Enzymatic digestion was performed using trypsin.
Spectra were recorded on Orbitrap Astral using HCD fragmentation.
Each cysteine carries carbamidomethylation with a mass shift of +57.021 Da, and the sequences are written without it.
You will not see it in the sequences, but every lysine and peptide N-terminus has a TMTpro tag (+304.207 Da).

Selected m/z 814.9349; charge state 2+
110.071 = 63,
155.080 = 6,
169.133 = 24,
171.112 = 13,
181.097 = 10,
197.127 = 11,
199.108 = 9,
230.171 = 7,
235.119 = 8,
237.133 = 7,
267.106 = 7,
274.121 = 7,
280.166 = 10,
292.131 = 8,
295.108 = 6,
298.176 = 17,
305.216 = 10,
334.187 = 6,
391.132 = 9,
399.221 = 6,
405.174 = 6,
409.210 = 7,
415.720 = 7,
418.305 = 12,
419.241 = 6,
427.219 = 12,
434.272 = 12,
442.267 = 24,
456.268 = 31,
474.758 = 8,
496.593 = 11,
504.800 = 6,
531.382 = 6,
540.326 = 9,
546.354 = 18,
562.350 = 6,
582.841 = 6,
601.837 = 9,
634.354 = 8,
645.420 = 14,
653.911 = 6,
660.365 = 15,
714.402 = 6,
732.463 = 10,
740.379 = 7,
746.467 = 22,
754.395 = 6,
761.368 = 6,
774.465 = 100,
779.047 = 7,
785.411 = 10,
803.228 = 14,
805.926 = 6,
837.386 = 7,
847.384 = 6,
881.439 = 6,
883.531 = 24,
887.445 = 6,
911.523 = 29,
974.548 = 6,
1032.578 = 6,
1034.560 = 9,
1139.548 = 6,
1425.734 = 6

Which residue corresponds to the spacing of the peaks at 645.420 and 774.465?
For a gap of 129.045, the match is glutamate (E), with residue mass 129.043.

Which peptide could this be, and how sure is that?
LQVEHPVTECI [very strong]

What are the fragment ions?
774.465 b4; 110.071 Imm-H; 456.268 b5(2+); 911.523 b5; 169.133 int. PV-CO; 883.531 a5; 746.467 a4; 546.354 b2; 298.176 int. PVT; 660.365 b9-H2O(2+); 645.420 b3; 418.305 b1; 427.219 int. PVTE; 197.127 int. PV; 305.216 intact tag; 280.166 int. PVT-H2O; 292.131 y2; 235.119 int. HP; 274.121 y2-H2O; 267.106 int. EH; 740.379 b10-H2O(2+); 837.386 y7-H2O; 334.187 int. HPV; 805.926 parent-H2O(2+); 504.800 b6(2+)

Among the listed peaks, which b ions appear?
b1, b2, b3, b4, b5 and b6.

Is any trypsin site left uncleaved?
The peptide contains none.

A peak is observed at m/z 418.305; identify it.
m/z 418.305 represents b1, namely the first residue (L), charge 1+.